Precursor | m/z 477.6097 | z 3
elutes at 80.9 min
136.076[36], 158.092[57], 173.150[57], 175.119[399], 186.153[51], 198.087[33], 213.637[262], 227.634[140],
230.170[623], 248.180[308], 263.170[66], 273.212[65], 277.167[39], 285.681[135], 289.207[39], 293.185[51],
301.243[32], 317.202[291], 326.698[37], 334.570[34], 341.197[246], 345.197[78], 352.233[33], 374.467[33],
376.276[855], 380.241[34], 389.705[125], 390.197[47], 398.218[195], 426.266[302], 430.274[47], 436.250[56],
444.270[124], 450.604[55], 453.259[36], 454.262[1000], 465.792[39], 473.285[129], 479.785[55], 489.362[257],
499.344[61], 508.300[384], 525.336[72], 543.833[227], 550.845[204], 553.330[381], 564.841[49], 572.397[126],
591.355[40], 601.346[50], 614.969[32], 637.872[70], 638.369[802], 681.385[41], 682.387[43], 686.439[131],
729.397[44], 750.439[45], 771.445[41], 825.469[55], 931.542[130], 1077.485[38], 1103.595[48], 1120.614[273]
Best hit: [+229.1629]-SHVQNM[+15.9949]IK[+229.1629]
Confidence: high, 99%
Mods: a TMT 6/10/11-plex tag on the N-terminus, oxidation on M6 and a TMT 6/10/11-plex tag on K8; Molecular formula: C56[13C]8H109N15[15N]2O17S; Intensity explained: 50%; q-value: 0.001; Protein: Large ribosomal subunit protein uL6 (RPL9, P32969); Neutral mass: 1429.807 Da; Peptide ends: one end was not made by the enzyme
Explained peaks: b2^2 = 227.634 | whole tag = 230.170 | b3^2 = 277.167 | a1 = 289.207 | b1 = 317.202 | b4^2 = 341.197 | y1 = 376.276 | b5-17^2 = 389.705 | b5^2 = 398.218 | a2 = 426.266 | b2-18 = 436.250 | b2 = 454.262 | y2 = 489.362 | a3 = 525.336 | b3 = 553.330 | y3-64 = 572.397 | b4 = 681.385 | y4-64 = 686.439 | y4 = 750.439

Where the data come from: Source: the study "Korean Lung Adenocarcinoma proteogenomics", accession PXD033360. The sample was prepared from Homo sapiens. Sample conditions: material: lung tissue; clinical group: never-smoker lung adenocarcinoma without EGFR or ALK alteration; extract: tryptic peptides, high-pH reversed-phase fraction, global proteome; fraction: 22. Proteolysis was carried out with trypsin. Setup: Q Exactive, HCD.